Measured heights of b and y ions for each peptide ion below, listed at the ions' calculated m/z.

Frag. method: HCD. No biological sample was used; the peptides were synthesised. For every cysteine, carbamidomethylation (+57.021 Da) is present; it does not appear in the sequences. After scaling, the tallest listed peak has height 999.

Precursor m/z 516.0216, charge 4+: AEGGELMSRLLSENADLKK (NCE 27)
1. 147.113	60 y1
2. 201.087	549 b2
3. 258.108	30 b3
4. 275.208	20 y2
5. 287.682	10 y5++
6. 344.703	40 y6++
7. 388.292	70 y3
8. 409.224	40 y7++
9. 452.740	70 y8++
10. 458.596	40 y12+++
11. 502.277	70 y13+++
12. 503.319	70 y4
13. 509.282	20 y9++
14. 522.761	10 b10++
15. 539.971	130 y14+++
16. 565.824	10 y10++
17. 574.356	70 y5
18. 582.985	40 y15+++
19. 601.993	90 y16+++
20. 621.000	999 y17+++
21. 643.875	30 y11++
22. 664.014	90 y18+++
23. 687.391	330 y12++
24. 688.399	220 y6
25. 752.911	659 y13++
26. 809.453	360 y14++
27. 817.441	60 y7
28. 873.975	20 y15++
29. 902.485	20 y16++
30. 904.473	240 y8
31. 1017.557	30 y9

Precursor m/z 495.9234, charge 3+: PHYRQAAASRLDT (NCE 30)
1. 120.066	20 y1
2. 235.092	20 y2
3. 235.119	320 b2
4. 277.645	20 b4++
5. 341.675	40 b5++
6. 377.193	110 b6++
7. 412.712	90 b7++
8. 448.230	30 b8++
9. 544.794	70 y10++
10. 591.310	50 y5
11. 626.326	999 y11++
12. 662.347	120 y6
13. 683.852	20 b12++
14. 694.855	719 y12++
15. 733.384	70 y7
16. 804.421	20 y8
17. 932.480	20 y9

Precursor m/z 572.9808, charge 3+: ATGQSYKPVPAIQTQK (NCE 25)
1. 147.113	20 y1
2. 173.092	270 b2
3. 309.184	20 y5++
4. 358.172	60 b4
5. 368.685	20 b7++
6. 376.219	40 y3
7. 393.229	999 y7++
8. 417.211	70 b8++
9. 445.204	30 b5
10. 466.745	90 b9++
11. 491.290	20 y9++
12. 504.278	80 y4
13. 515.272	30 b10++
14. 550.790	20 b11++
15. 555.338	40 y10++
16. 608.267	60 b6
17. 617.362	130 y5
18. 636.869	50 y11++
19. 680.385	250 y12++
20. 688.399	130 y6
21. 736.362	60 b7
22. 744.414	60 y13++
23. 772.925	809 y14++
24. 785.452	779 y7
25. 823.449	80 y15++
26. 833.415	20 b8
27. 932.484	250 b9
28. 981.573	110 y9
29. 1100.573	20 b11

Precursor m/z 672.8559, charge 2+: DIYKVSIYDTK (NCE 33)
1. 147.113	250 y1
2. 229.118	370 b2
3. 248.160	999 y2
4. 363.187	230 y3
5. 392.182	180 b3
6. 477.269	150 y8++
7. 520.277	60 b4
8. 526.251	350 y4
9. 558.800	160 y9++
10. 615.342	30 y10++
11. 619.345	260 b5
12. 639.335	130 y5
13. 706.377	190 b6
14. 726.367	709 y6
15. 819.461	40 b7
16. 825.435	859 y7
17. 953.530	380 y8
18. 1097.551	80 b9
19. 1116.594	260 y9

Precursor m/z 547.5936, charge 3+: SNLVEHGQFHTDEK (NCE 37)
1. 147.113	180 y1
2. 202.082	999 b2
3. 276.155	350 y2
4. 315.166	170 b3
5. 391.182	110 y3
6. 481.222	30 y8++
7. 492.230	240 y4
8. 549.752	370 y9++
9. 614.273	90 y10++
10. 629.289	190 y5
11. 663.807	100 y11++
12. 680.336	30 b6
13. 720.349	60 y12++
14. 737.358	30 b7
15. 776.357	130 y6
16. 777.371	40 y13++
17. 865.416	10 b8
18. 904.416	40 y7
19. 961.437	350 y8
20. 1098.496	90 y9
21. 1227.539	40 y10